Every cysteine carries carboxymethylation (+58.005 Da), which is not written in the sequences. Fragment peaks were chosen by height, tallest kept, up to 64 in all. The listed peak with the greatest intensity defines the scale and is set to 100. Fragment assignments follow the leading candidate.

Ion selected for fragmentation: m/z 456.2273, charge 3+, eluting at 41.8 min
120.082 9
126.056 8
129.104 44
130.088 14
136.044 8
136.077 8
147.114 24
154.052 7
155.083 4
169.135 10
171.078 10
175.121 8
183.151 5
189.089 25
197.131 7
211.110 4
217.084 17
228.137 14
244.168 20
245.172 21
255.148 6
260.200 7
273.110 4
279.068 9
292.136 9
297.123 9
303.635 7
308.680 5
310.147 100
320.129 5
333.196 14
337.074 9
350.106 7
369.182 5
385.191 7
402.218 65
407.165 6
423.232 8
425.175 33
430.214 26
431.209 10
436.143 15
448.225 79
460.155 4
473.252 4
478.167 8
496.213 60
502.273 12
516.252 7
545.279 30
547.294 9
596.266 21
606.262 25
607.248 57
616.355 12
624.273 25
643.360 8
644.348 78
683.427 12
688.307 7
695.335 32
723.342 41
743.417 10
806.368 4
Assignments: 147.114 is y1 +K | 310.147 is y2 +M[Dioxidation] | 425.175 is y3 +D | 496.213 is y4 +A | 624.273 is y5 +Q | 723.342 is y6 +V | 333.196 is b3 +KFG | 448.225 is b4 +D | 545.279 is b5 +P | 644.348 is b6 +V | 743.417 is b7 +V | 129.104 is y1-H2O | 130.088 is y1-NH3 | 292.136 is y2-H2O | 407.165 is y3-H2O | 606.262 is y5-H2O | 607.248 is y5-NH3 | 303.635 is y5-H2O++ | 430.214 is b4-H2O | 616.355 is a6 | 169.135 is int(PV-CO) | 197.131 is int(PV) | 228.137 is int(VQ) | 279.068 is int(DM[Dioxidation]) | 320.129 is int(FGD) | 350.106 is int(ADM[Dioxidation]) | 369.182 is int(GDPV) | 478.167 is int(QADM[Dioxidation]) | 120.082 is F immonium
Ranking:
* KFGDPVVQADM[Dioxidation]K [90%]
Mods: dioxidation on M11
Monoisotopic mass: 1365.6599 Da
Error: +0.2 ppm
Intensity explained: 65%
Bonds covered: 9 of 11
Neutral mass: 1365.660 Da
Order taken from the database: K1-G3

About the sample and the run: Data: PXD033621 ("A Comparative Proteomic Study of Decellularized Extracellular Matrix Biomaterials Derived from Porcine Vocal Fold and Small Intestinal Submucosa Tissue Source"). The sample comes from Sus scrofa. Sample conditions: material: small intestinal submucosa; treatment: decellularized (commercial). Digestion: trypsin. Instrument for these spectra: Orbitrap Fusion.